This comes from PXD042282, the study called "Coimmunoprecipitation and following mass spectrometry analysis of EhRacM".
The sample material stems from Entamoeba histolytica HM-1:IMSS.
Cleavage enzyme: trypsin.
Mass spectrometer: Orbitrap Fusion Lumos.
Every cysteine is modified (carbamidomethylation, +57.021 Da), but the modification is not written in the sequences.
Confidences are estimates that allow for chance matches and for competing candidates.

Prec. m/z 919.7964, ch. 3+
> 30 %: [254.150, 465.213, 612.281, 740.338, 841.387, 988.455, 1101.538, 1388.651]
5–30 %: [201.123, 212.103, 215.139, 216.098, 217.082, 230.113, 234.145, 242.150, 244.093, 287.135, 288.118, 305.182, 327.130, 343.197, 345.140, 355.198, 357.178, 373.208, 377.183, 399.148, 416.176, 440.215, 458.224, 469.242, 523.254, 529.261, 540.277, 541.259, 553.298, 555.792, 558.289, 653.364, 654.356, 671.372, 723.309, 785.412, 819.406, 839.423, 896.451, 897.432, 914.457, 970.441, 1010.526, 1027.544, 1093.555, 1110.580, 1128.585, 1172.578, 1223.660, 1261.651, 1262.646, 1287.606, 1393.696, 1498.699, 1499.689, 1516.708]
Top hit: ATVTNALNELTIQTDALFTQFCASK - 99%
PTMs: only the fixed ones; Chemical formula: C120H193N31O41S; Precursor mass error: -0.6 ppm; From protein: Filopodin, putative (EHI_167130, C4LYB3); Species: Entamoeba histolytica
Explained peaks:
201.123	int TV
212.103	int QT-H2O
215.139	int LT
216.098	int TN
217.082	int TD
230.113	int QT
234.145	y2
242.150	int IQ
244.093	int NE
254.150	b3-H2O
287.135	int TNA
288.118	int TDA
305.182	y3
327.130	int QTD-H2O
343.197	int TIQ
345.140	int QTD
355.198	b4-H2O
357.178	int LNE
373.208	b4
377.183	int FTQ
416.176	int QTDA
458.224	int NELT
465.213	y4
469.242	b5-H2O
540.277	b6-H2O
541.259	b6-NH3
558.289	b6
612.281	y5
653.364	b7-H2O
671.372	b7
723.309	y6-NH3
740.338	y6
785.412	b8
841.387	y7
896.451	b9-H2O
897.432	b9-NH3
914.457	b9
970.441	y8-H2O
988.455	y8
1027.544	b10
1101.538	y9
1110.580	b11-H2O
1128.585	b11
1172.578	y10
1223.660	b12-H2O
1287.606	y11
1388.651	y12
1498.699	y13-H2O
1499.689	y13-NH3
1516.708	y13